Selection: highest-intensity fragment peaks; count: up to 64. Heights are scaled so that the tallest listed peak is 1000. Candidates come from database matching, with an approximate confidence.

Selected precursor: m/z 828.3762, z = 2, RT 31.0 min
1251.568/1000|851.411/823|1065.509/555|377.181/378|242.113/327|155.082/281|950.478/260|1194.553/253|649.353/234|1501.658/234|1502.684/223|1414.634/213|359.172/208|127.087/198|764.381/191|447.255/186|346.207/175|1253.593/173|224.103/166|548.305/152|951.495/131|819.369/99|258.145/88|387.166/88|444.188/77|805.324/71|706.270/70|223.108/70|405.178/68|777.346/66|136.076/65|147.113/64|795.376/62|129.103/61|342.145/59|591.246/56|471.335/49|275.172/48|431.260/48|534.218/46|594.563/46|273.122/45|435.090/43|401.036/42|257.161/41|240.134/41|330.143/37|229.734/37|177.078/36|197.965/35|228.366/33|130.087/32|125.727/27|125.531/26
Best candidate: GPSYGEDVSN(deam)TTTAQK
Posterior probability: 99%
Molecular formula: C68H106N18O30
Calculated monoisotopic mass: 1654.7322 Da
Mass error: +3.4 ppm
Explained intensity: 80%
Cleavages seen: 14 of 15
Organism: Homo sapiens
Annotated peaks:
m/z 147.113: y1
m/z 275.172: y2
m/z 346.207: y3
m/z 447.255: y4
m/z 548.305: y5
m/z 649.353: y6
m/z 764.381: y7
m/z 851.411: y8
m/z 950.478: y9
m/z 1065.509: y10
m/z 1194.553: y11
m/z 1251.568: y12
m/z 1414.634: y13
m/z 1501.658: y14
m/z 155.082: b2
m/z 242.113: b3
m/z 405.178: b4
m/z 591.246: b6
m/z 706.270: b7
m/z 129.103: y1-H2O
m/z 130.087: y1-NH3
m/z 257.161: y2-H2O
m/z 258.145: y2-NH3
m/z 224.103: b3-H2O
m/z 387.166: b4-H2O
m/z 444.188: b5-H2O
m/z 127.087: a2
m/z 377.181: a4
m/z 819.369: parent-H2O²⁺
m/z 534.218: int PSYGE
m/z 136.076: immonium Y

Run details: Sampled organism(s): Homo sapiens. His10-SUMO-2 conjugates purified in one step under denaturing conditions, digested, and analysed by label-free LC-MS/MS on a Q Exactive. Proteins were digested with trypsin. Peptide fragmentation: HCD.